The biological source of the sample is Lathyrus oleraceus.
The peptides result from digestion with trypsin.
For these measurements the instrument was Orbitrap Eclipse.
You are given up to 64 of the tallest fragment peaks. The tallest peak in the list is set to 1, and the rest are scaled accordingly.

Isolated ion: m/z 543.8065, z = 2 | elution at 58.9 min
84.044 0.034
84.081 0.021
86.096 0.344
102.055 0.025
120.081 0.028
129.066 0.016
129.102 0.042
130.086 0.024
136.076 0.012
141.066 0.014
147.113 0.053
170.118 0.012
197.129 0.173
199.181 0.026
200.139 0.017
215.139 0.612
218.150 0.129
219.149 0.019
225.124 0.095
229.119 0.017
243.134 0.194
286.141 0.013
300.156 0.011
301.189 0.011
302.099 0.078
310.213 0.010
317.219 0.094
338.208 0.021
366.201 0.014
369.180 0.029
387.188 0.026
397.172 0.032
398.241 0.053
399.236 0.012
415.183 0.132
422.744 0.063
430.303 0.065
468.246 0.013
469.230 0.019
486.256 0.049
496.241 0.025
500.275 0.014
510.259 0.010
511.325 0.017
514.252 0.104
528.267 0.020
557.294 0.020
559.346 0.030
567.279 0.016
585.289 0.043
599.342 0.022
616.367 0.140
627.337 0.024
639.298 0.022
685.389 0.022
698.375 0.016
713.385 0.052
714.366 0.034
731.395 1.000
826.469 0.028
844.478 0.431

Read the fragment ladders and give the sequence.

The precursor's neutral mass is 1085.598 Da, given m/z 543.8065 and charge 2+.

Here is the y series, read from the C-terminus and starting from water plus a proton (19.018):
y1 147.113: +128.095 = K
y2 218.150: +71.037 = A
y3 317.219: +99.069 = V
y4 430.303: +113.084 = L/I
y5 559.346: +129.043 = E
y6 616.367: +57.021 = G
y7 731.395: +115.028 = perhaps D
y8 844.478: +113.083 = L/I
How far from the last y ion to MH+? 242.13 = a gap (could be E + L/I, or K + N, in either order)

b ladder, starting at 1.007 for a proton, read from the N-terminus:
b2 243.134: +242.127 = a gap (could be E + L/I, or K + N, in either order)
b? 528.267: +285.133 = a gap (could be E + R, or V + W, in either order)

These singly charged ions give only part of the sequence: [242.127]L[115.028]GELVAK. Any L could be I.

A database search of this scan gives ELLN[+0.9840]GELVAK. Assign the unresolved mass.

EL weighs 242.127, for the gap of 242.127.
N[+0.9840] weighs 115.027, for the gap of 115.028.
Whole peptide: calculated 1085.597 Da, measured 1085.598.

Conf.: 0.99
Explained peaks: y7 731.40 | a2 215.14 | y8 844.48 | imm. L/I 86.10 | b2 243.13 | y6 616.37 | internal LN[+0.9840]GE 415.18 | y2 218.15 | b2-H2O 225.12 | y3 317.22 | internal N[+0.9840]GE 302.10 | y4 430.30 | y8^2 422.74 | y1 147.11 | y7-H2O 713.39 | y1-H2O 129.10 | y7-NH3 714.37 | imm. E-H2O 84.04 | y5 559.35 | y8-H2O 826.47 | a1 102.06 | y1-NH3 130.09 | y6-NH3 599.34 | b6-H2O 639.30 | b3-H2O 338.21 | imm. K-NH3 84.08 | b5 528.27 | y2-H2O 200.14 | internal LN[+0.9840] 229.12 | a5 500.28 | y7^2 366.20 | internal LN[+0.9840]G 286.14 | internal GEL 300.16 | b5-H2O 510.26